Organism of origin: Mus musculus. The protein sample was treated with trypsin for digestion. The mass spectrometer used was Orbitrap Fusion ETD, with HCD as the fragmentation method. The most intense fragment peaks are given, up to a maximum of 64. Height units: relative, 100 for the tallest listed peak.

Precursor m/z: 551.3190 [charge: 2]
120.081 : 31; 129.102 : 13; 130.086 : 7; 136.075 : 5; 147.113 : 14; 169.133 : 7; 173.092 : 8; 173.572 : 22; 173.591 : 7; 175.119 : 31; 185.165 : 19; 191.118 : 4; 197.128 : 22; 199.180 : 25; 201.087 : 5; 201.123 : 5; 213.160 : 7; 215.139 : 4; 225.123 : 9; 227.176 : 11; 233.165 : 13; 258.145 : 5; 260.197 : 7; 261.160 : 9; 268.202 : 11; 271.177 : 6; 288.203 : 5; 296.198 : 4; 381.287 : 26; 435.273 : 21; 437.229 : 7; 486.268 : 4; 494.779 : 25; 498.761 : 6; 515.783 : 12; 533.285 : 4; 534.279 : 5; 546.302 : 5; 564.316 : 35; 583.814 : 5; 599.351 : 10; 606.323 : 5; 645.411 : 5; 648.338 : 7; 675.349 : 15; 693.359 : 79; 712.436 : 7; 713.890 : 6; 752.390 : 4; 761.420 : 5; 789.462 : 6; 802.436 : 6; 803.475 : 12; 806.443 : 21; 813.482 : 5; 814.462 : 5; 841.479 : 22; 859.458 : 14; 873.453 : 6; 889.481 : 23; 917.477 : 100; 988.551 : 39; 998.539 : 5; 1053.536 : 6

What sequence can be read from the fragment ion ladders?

The precursor appears at m/z 551.3190 with charge 2+; its neutral mass is 1100.623 Da.

Series: y; read from: C-terminus; start: water plus a proton (19.018):
y1 175.119: +156.101 = R
y2 288.203: +113.084 = L/I
y3 435.273: +147.070 = F
y4 564.316: +129.043 = E
y5 693.359: +129.043 = E
y6 806.443: +113.084 = L/I
y7 889.481: +83.038 = T(-18.01)
y8 988.551: +99.070 = V
Mass difference, last y ion to MH+: 113.08 = L/I

In the b series, reading runs from the N-terminus and begins at a proton (1.007):
b2 213.160: +212.153 = a gap that may be L/I + V (this step gives no order)
b3 296.198: +83.038 = T(-18.01)

Assigned peptide LVT(-18.01)LEEFLR, theoretical mass 1100.623 Da. The masses do not tell L from I, so that choice is not read from the ladders.

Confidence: 90%
Annotation: y1 at 175.119; y2 at 288.203; y3 at 435.273; y4 at 564.316; y5 at 693.359; y6 at 806.443; y7 at 889.481; y8 at 988.551; y8^2 at 494.779; b2 at 213.160; b3 at 296.198; y2-NH3 at 271.177; y4-H2O at 546.302; y5-H2O at 675.349; y8-NH3^2 at 486.268; a2 at 185.165; a3 at 268.202; int. T(-18.01)L-CO at 169.133; int. T(-18.01)L at 197.128; int. FL-CO at 233.165; int. FL at 261.160; imm F at 120.081